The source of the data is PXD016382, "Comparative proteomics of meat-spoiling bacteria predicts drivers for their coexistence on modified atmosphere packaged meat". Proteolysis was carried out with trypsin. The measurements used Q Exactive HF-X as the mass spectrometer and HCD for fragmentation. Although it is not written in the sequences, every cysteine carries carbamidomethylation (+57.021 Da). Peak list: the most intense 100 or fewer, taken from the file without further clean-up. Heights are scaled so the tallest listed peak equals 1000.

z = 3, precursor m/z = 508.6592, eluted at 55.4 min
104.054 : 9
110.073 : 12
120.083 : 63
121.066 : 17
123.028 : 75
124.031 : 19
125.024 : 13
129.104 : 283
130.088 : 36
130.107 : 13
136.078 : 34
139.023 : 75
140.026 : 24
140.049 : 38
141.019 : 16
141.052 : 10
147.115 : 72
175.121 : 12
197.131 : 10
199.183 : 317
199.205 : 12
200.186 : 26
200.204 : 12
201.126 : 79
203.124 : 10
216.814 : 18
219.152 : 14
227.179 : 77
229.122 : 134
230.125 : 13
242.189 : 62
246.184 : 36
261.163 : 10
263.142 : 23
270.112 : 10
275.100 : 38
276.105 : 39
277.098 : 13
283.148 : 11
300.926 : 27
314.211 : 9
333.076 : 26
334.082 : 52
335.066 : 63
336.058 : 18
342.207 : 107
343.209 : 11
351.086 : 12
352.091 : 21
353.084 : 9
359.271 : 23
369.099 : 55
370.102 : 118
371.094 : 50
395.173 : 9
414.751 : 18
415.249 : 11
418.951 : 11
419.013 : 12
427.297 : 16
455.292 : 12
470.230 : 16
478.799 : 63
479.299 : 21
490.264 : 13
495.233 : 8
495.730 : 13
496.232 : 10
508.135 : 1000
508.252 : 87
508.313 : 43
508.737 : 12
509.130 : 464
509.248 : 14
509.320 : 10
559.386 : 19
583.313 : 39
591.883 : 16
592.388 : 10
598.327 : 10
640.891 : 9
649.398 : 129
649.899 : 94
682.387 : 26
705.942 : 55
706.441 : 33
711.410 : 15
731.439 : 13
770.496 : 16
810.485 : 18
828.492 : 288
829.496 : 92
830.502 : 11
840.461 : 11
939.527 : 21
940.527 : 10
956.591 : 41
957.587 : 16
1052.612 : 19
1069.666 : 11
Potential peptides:
* LLDLLKPGDTVLVK, probability 0.99
Mods: none
Theoretical neutral mass: 1522.9334 Da
Backbone bonds with an ion: 11 of 13
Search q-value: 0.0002
Protein match: Resolvase protein (BN424_pa0056, A0A1Z5AXC2)
Position in protein: 50-63
Taxon: Carnobacterium maltaromaticum
Precursor neutral mass: 1522.956 Da
Order taken from the database: G8-D9, T10-V11
Peak labels:
147.115	y1
246.184	y2
359.271	y3
559.386	y5
731.439	y7
828.492	y8
414.751	y8++
956.591	y9
478.799	y9++
1069.666	y10
591.883	y11++
649.398	y12++
705.942	y13++
227.179	b2
342.207	b3
455.292	b4
129.104	y1-H2O
130.088	y1-NH3
810.485	y8-H2O
640.891	y12-NH3++
199.183	a2
314.211	a3
427.297	a4
201.126	internal TV
229.122	internal LD
242.189	internal LK
270.112	internal PGD
470.230	internal PGDTV
583.313	internal PGDTVL
130.107	y1-H2O isotope
200.186	a2 isotope
230.125	internal LD isotope
343.209	b3 isotope
479.299	y9++ isotope
592.388	y11++ isotope
649.899	y12++ isotope
706.441	y13++ isotope
829.496	y8 isotope
830.502	y8 2nd isotope
957.587	y9 isotope